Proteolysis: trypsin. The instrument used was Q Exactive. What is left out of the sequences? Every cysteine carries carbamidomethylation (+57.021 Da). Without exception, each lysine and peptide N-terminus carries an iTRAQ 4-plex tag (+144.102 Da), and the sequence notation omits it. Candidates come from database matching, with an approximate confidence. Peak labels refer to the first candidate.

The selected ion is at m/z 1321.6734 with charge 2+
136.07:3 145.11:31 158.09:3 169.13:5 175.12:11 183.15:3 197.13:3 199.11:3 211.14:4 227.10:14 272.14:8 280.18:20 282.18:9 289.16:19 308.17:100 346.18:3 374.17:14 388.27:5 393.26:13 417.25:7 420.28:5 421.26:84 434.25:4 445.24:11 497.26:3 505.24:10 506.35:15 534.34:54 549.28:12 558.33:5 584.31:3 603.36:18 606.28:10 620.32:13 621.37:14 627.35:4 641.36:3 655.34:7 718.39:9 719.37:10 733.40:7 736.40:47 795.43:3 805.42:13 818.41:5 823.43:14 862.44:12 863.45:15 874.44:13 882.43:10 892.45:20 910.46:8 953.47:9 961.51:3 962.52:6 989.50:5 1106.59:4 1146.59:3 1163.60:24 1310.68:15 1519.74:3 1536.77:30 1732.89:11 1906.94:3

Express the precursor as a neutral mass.
2641.332 Da, the result of (m/z minus 1.00728) times 2.

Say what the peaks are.
ion	m/z
y_1	175.12
y_2	289.16
y_4	505.24
y_5	606.28
y_6	719.37
y_7	882.43
y_8	953.47
y_10	1163.60
y_11	1310.68
y_13	1536.77
y_15	1732.89
y_17	1906.94
b_1	308.17
b_2	421.26
b_3	534.34
b_4	621.37
b_5	736.40
b_6	823.43
b_7	910.46
b_9	1106.59
y_1-NH3	158.09
y_2-NH3	272.14
y_10-NH3	1146.59
y_13-NH3	1519.74
b_4-H2O	603.36
b_5-H2O	718.39
b_6-H2O	805.42
b_7-H2O	892.45
b_8-H2O	989.50
a_1	280.18
a_2	393.26
a_3	506.35
a_6	795.43
internal PV-CO	169.13
internal PL-CO	183.15
internal PV	197.13
internal PE-CO	199.11
internal PL	211.14
internal PE	227.10
internal PLA	282.18
internal PEF	374.17
internal PLAY	445.24
internal PLAYL	558.33
internal PEFPL	584.31
internal PEFPLA	655.34
imm. Y	136.07
whole tag	145.11

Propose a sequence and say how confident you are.
YILSDSSPVPEFPLAYLTSENR (almost certain)

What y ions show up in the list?
y1, y2, y4, y5, y6, y7, y8, y10, y11, y13, y15 and y17.

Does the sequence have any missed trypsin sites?
Missed cleavages: none.